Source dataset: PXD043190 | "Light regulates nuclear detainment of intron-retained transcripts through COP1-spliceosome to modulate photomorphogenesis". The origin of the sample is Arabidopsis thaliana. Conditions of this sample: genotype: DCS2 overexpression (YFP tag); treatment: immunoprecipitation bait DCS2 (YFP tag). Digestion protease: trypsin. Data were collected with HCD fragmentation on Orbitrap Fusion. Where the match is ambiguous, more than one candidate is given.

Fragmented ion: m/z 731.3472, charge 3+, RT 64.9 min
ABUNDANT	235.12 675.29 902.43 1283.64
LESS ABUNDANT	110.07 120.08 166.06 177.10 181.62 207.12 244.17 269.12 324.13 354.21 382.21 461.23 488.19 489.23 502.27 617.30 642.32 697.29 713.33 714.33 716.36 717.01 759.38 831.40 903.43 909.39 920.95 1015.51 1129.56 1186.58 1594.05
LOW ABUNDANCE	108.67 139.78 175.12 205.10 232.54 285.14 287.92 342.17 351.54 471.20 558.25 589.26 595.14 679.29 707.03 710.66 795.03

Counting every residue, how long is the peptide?
21 residues long.

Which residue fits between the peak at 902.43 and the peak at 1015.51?
The spacing comes out at 113.08. That corresponds to leucine or isoleucine (L/I), residue mass 113.08.

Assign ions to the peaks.
immonium H	110.07
immonium F	120.08
y1	175.12
a2	177.10
b2	205.10
int. PH-CO	207.12
int. PH	235.12
int. PGN	269.12
int. FH	285.14
int. HAD	324.13
int. PGNI	382.21
int. FHAD	471.20
b4	489.23
y5	502.27
b11++	589.26
y6	617.30
y13++	642.32
b6	675.29
y7-H2O	714.33
y15++	759.38
y8	831.40
y9	902.43
b8	909.39
y18++	920.95
y10	1015.51
y11	1129.56
y12	1186.58
y13	1283.64

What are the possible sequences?
GFFHADPHPGNIAVDDVNGGR, probability 99%

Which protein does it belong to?
Protein ACTIVITY OF BC1 COMPLEX KINASE 8, chloroplastic (ABC1K8, Q93Y08), residues 447 to 467 (other genes whose proteins hold it: 1).

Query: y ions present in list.
y1, y5, y6, y8, y9, y10, y11, y12, y13, y15 and y18.